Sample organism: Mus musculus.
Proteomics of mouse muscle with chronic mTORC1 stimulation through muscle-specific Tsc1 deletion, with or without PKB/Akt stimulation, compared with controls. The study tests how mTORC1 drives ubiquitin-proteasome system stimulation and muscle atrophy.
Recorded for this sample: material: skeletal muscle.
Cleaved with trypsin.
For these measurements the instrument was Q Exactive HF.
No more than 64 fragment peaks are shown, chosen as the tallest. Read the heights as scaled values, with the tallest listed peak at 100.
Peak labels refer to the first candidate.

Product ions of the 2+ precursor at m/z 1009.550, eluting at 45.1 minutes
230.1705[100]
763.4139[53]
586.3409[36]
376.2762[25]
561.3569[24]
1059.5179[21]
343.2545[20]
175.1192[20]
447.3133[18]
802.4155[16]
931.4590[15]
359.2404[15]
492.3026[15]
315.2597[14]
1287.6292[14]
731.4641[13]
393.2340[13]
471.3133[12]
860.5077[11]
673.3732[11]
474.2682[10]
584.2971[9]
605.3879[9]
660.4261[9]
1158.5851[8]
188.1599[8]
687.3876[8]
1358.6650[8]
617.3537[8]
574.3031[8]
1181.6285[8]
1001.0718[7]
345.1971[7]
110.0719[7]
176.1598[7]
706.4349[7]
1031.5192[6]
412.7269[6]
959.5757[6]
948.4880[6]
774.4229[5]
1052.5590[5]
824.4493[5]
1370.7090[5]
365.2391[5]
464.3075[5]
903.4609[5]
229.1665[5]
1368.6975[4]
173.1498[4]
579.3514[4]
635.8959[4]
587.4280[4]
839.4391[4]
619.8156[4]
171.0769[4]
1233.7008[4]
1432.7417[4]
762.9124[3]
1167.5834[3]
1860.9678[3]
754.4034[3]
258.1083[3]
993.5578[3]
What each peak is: 376.2762 -> y1 | 447.3133 -> y2 | 561.3569 -> y3 | 660.4261 -> y4 | 731.4641 -> y5 | 860.5077 -> y6 | 959.5757 -> y7 | 1432.7417 -> y11 | 343.2545 -> b1 | 471.3133 -> b2 | 586.3409 -> b3 | 673.3732 -> b4 | 802.4155 -> b5 | 931.4590 -> b6 | 1059.5179 -> b7 | 1158.5851 -> b8 | 1287.6292 -> b9 | 1358.6650 -> b10 | 315.2597 -> a1 | 774.4229 -> a5 | 903.4609 -> a6 | 1031.5192 -> a7 | 230.1705 -> tag ion
Ranking:
#1 (tmt)-LQDSEEQVEAVNAK(tmt) [0.99]
Modified residues: a TMT 6/10/11-plex tag on the N-terminus and a TMT 6/10/11-plex tag on K14; Chemical formula: C80[13C]8H146N20[15N]2O31; Bonds covered: 13 of 13; Protein: Myosin-3 (Myh3, P13541); Protein positions: 1398-1411; Species: Mus musculus; Neutral mass: 2017.085 Da